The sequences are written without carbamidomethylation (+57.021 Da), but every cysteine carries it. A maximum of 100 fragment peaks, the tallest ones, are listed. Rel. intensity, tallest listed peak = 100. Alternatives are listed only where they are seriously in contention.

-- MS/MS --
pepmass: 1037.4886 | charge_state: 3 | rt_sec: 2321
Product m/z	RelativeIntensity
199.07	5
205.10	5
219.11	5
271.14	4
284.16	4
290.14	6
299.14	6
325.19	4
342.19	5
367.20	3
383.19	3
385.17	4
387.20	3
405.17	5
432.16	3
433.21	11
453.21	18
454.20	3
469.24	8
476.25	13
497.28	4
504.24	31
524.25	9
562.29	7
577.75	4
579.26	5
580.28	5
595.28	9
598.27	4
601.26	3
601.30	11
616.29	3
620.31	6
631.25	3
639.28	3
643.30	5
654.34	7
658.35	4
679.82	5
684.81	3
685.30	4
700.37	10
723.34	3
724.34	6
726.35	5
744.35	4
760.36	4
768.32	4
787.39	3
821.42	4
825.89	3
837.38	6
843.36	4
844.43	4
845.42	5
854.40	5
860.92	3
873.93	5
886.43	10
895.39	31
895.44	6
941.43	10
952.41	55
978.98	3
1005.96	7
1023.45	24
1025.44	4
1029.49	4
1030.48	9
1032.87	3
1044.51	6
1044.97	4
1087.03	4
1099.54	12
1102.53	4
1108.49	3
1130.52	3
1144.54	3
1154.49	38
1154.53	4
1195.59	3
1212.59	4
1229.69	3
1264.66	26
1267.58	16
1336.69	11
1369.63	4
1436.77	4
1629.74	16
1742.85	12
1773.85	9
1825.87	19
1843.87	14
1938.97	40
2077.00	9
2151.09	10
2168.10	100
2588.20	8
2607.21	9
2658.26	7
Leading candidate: AFVDAPVSGGQAGAESGQLTIMAGGDQAAYDR
Confidence in the match: 0.99
Close rivals: none found
Mods: none | Chemical formula: C131H204N38O48S | Monoisotopic mass: 3109.4411 Da | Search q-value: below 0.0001 | Source protein: 3-hydroxyisobutyrate dehydrogenase (CCNA_01645, A0A0H3C9X7) | Taxon: Caulobacter vibrioides | Order not fixed by the main ion series: A1-F2, V3-D4, G10-Q11, G13-Q18, G25-D26, D31-R32
Annotation: 290.14 = y2; 453.21 = y3; 524.25 = y4; 595.28 = y5; 723.34 = y6; 895.39 = y8; 952.41 = y9; 1023.45 = y10; 1154.49 = y11; 577.75 = y11++; 1267.58 = y12; 684.81 = y13++; 1005.96 = y20++; 2607.21 = y27; 219.11 = b2; 433.21 = b4; 504.24 = b5; 601.30 = b6; 700.37 = b7; 787.39 = b8; 844.43 = b9; 1029.49 = b11; 1629.74 = b18; 1742.85 = b19; 1843.87 = b20; 2658.26 = b29; 1825.87 = b20-H2O; 1938.97 = b21-H2O; 476.25 = a5; 271.14 = internal QAA; 284.16 = internal PVS; 383.19 = internal VDAP

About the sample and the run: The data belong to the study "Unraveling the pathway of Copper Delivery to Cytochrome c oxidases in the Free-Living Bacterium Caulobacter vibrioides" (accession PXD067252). Biological source: Caulobacter vibrioides NA1000. Sample conditions: strain: NA1000; material: whole cells. Enzyme used for proteolysis: trypsin. The instrument was timsTOF Pro.